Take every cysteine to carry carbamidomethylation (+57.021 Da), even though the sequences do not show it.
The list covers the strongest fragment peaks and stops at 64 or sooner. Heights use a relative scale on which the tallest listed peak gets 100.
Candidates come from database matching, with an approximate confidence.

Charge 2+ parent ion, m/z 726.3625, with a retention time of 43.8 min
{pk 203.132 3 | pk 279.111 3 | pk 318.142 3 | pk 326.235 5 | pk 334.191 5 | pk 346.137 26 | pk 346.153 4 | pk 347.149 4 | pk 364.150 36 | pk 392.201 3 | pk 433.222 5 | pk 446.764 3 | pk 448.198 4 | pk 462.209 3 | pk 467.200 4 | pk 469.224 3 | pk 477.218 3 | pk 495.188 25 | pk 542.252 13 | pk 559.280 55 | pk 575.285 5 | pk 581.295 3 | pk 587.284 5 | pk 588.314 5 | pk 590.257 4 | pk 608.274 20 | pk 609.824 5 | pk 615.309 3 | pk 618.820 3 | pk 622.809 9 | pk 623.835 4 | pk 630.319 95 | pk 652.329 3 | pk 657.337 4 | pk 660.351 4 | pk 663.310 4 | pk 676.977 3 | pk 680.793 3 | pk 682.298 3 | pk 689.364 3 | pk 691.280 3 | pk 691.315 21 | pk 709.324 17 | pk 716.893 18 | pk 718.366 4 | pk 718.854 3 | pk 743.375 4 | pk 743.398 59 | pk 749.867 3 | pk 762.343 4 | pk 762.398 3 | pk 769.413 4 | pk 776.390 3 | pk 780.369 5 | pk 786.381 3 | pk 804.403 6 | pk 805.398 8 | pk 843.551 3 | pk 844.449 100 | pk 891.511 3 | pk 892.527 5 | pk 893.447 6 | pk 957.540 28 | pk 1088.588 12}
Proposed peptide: DTFMLTIAPEGTR
Match probability: 0.99
Could also be: none close
Modified residues: none
Chemical formula: C63H102N16O21S
Calculated mass: 1450.7126 Da
Matched intensity: 74%
Backbone bonds with an ion: 6 of 12
Source protein: 1-acyl-sn-glycerol-3-phosphate acyltransferase (CCNA_01977, A0A0H3C8N9)
Protein positions: 105-117
Order not shown by the fragments: D1-F3, P9-R13
Peak assignments: 559.280 is y5; 630.319 is y6; 743.398 is y7; 844.449 is y8; 957.540 is y9; 1088.588 is y10; 364.150 is b3; 495.188 is b4; 608.274 is b5; 709.324 is b6; 893.447 is b8; 542.252 is y5-NH3; 609.824 is y11-NH3²⁺; 346.137 is b3-H2O; 590.257 is b5-H2O; 691.315 is b6-H2O; 804.403 is b7-H2O; 392.201 is internal FML

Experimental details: organism=Caulobacter vibrioides NA1000. The sample: strain: NA1000; medium: PYE. The enzyme used for digestion was trypsin. The instrument in this experiment was timsTOF Pro.